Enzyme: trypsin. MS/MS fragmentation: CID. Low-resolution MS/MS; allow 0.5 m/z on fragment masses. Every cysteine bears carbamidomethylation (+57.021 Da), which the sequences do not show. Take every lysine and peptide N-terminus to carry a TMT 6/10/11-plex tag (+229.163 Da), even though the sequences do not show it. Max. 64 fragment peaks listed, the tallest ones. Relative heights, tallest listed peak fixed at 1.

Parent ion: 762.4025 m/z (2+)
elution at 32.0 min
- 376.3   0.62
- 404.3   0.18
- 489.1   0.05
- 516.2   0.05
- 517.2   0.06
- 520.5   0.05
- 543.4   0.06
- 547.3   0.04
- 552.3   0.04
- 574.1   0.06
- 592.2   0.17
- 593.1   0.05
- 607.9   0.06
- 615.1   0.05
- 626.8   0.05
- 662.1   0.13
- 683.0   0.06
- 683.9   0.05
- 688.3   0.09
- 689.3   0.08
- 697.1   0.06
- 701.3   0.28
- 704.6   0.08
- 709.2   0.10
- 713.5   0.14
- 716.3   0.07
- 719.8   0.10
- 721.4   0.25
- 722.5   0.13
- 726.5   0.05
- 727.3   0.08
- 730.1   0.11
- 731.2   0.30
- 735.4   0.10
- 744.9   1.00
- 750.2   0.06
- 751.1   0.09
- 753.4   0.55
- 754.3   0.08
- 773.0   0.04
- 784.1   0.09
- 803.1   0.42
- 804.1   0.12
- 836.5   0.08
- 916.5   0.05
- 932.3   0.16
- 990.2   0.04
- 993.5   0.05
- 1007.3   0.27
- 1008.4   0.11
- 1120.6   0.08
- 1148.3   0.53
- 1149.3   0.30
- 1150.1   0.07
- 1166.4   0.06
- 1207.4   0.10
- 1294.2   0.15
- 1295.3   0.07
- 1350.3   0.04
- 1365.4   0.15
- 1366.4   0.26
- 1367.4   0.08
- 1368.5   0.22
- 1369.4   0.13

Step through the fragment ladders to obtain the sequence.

From precursor m/z 762.4025 and charge 2+, the neutral mass comes to 1522.790 Da.

Here is the y series, read from the C-terminus and starting from water plus a proton (19.018):
y1 376.3: +357.3 = K(+229.16)
y3 592.2: +215.9 = a gap that may be D + T, or E + S (this step gives no order)
y4 721.4: +129.2 = E
y ion 1007.3: +285.9 = a gap (residues unknown)
y ion 1207.4: +200.1 = a gap that may be A + E, or L/I + S, or T + V (this step gives no order)
Final y -> MH+: 316.4 = S with the terminal +229.16

b series from the N-terminal end, starting value H+ (1.007):
b2 404.3: +403.3 = a gap consistent with S + S, after taking off the terminal +229.16
b3 517.2: +112.9 = L/I
b5 688.3: +171.1 = a gap that may be G + N (this step gives no order)
b6 803.1: +114.8 = D
b7 932.3: +129.2 = E
b9 1148.3: +216.0 = a gap that may be D + T, or E + S (this step gives no order)
Last b ion to MH+ minus water: 357.5 = K(+229.16)

The complement of y 1207.4 lies 86.9 from b 404.3: S

These singly charged ions give only part of the sequence: SSL(171.1 Da)DE(216.0 Da)K. L stands for leucine or isoleucine, which have the same mass.

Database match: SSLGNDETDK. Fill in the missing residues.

171.1: GN, 171.064 by calculation
216.0: TD, 216.075 by calculation
Total: 1522.788 Da calculated, 1522.790 Da from the precursor.

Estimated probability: 99%
Assignments: 376.3 = y1 | 404.3 = b2 | 489.1 = a3 | 517.2 = b3 | 592.2 = y3 | 593.1 = y3 iso1 | 688.3 = b5 | 721.4 = y4 | 722.5 = y4 iso1 | 753.4 = p-H2O^2+ | 803.1 = b6 | 804.1 = b6 iso1 | 932.3 = b7 | 1007.3 = y7 | 1008.4 = y7 iso1 | 1148.3 = b9 | 1149.3 = b9 iso1 | 1207.4 = y9